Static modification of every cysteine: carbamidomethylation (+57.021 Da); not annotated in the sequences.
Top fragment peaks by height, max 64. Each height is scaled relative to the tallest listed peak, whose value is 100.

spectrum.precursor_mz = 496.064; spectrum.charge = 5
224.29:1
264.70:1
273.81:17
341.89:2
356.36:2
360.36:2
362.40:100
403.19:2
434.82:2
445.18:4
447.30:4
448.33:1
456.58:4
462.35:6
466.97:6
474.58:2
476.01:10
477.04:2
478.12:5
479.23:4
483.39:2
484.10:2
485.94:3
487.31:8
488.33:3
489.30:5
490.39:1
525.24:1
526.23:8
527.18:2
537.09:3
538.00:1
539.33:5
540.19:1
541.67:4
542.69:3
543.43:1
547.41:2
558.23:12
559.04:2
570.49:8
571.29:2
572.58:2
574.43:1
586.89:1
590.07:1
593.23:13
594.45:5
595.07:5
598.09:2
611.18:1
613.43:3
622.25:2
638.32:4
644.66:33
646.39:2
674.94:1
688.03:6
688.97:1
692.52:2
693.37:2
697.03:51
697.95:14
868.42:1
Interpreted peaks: 273.81 (y5++), 360.36 (y3), 447.30 (y4), 448.33 (y4 isotope), 593.23 (y17+++), 613.43 (b6), 644.66 (b19+++), 692.52 (y13++), 697.03 (b14++)
Top hit: TPDGNKSPAPKPSDLRPGDVSGKR
Assignment confidence: highly likely, 90%
Formula: C104H174N34O36 | Theoretical neutral mass: 2475.2830 Da | Matched intensity: 31% | Backbone bonds with an ion: 7 of 23 | Protein: Caldesmon 1 (CALD1, A0A3Q2I686) | Organism: Equus caballus

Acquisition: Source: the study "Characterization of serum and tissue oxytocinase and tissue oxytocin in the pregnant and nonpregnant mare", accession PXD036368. The sample is from Equus caballus. The peptides result from digestion with trypsin. Recorded on Orbitrap Fusion. Low-resolution MS/MS; allow 0.5 m/z on fragment masses.